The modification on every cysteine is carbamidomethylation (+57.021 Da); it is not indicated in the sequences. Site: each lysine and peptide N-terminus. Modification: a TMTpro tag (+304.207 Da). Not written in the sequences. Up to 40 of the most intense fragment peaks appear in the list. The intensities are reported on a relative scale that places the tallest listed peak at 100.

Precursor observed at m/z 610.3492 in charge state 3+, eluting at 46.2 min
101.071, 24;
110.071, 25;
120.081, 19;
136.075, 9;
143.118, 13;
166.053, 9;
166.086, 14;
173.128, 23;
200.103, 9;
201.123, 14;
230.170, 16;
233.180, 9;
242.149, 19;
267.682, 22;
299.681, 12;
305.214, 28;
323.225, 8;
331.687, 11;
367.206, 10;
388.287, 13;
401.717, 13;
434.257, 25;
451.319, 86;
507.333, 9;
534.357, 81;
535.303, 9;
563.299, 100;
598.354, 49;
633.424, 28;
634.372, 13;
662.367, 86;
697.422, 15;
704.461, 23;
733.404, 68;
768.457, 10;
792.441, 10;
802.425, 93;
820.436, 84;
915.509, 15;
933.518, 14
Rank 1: EEVASLQAVM[Oxidation]K, probability 99%
Modified residues: oxidation on M10 | Calculated monoisotopic mass: 1828.0261 Da | Mass error: -0.2 ppm | Intensity explained: 84% | Backbone bonds with an ion: 10 of 10 | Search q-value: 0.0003 | Order not fixed by the main ion series: none
Marked peaks: 101.071 -> imm Q, 173.128 -> int(SL-CO), 200.103 -> int(QA), 201.123 -> int(SL), 242.149 -> int(LQ), 267.682 -> y2-CH4SO^2+, 299.681 -> y2^2+, 305.214 -> intact tag, 434.257 -> b1, 451.319 -> y1, 534.357 -> y2-CH4SO, 535.303 -> a2, 563.299 -> b2, 598.354 -> y2, 633.424 -> y3-CH4SO, 634.372 -> a3, 662.367 -> b3, 697.422 -> y3, 704.461 -> y4-CH4SO, 733.404 -> b4, 768.457 -> y4, 792.441 -> a5, 802.425 -> b5-H2O, 820.436 -> b5, 915.509 -> b6-H2O, 933.518 -> b6

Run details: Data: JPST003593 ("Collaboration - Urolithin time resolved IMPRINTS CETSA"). Material from Homo sapiens was analysed. The sample: strain: HEK293; material: cells; fraction: 8. The proteins were cleaved with trypsin. Recorded with HCD fragmentation (instrument: Q Exactive).